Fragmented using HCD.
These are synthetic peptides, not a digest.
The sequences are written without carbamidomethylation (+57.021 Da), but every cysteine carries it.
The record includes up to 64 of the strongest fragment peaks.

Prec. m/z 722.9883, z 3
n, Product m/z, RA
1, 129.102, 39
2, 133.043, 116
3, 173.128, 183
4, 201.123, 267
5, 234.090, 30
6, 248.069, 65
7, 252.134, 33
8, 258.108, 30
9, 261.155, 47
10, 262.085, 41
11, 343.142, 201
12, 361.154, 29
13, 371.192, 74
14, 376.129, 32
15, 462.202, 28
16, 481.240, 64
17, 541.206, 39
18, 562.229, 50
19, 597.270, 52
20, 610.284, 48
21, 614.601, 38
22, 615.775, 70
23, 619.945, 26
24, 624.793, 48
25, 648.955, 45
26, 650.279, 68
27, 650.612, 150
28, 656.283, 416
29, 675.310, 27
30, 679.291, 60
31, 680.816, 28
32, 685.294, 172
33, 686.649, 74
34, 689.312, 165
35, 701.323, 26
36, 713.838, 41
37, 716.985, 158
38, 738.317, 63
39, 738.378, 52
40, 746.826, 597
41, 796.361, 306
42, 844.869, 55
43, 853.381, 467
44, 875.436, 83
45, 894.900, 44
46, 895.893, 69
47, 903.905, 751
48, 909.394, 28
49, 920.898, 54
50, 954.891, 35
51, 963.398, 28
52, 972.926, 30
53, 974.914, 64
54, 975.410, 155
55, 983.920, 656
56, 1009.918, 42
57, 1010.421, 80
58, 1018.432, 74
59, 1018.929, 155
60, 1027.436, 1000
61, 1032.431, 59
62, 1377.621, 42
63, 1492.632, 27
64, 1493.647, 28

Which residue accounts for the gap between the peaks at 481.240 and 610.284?
The residue mass of glutamate (E) is 129.043, which matches the gap of 129.044.

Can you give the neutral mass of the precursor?
It comes to 2165.943 Da, via (m/z − 1.00728) × 3.

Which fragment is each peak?
261.16  y2+ +NK
481.24  y4+ +GY
610.28  y5+ +E
738.38  y6+ +K
875.44  y7+ +H
624.79  y10++ +CNV
1377.62  y11+ +E
689.31  y11++
746.83  y12++ +D
796.36  y13++ +V
853.38  y14++ +N
903.91  y15++ +T
983.92  y16++ +C
656.28  y16+++
1027.44  y17++ +S
685.29  y17+++
201.12  b2+ +IS
361.15  b3+ +C
462.20  b4+ +T
675.31  b6+ +NV
129.10  y1-H2O+
738.32  y12-NH3++
844.87  y14-NH3++
894.90  y15-H2O++
974.91  y16-H2O++
975.41  y16-NH3++
1018.43  y17-H2O++
1018.93  y17-NH3++
343.14  b3-H2O+
173.13  a2+
716.99  precursor-H2O+++
234.09  internal-CT-CO
248.07  internal-SC
262.09  internal-CT
376.13  internal-CTN
133.04  imm. C(cam)

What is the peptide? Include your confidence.
ISCTNVDECNVHKEGYNK (confidence 0.99)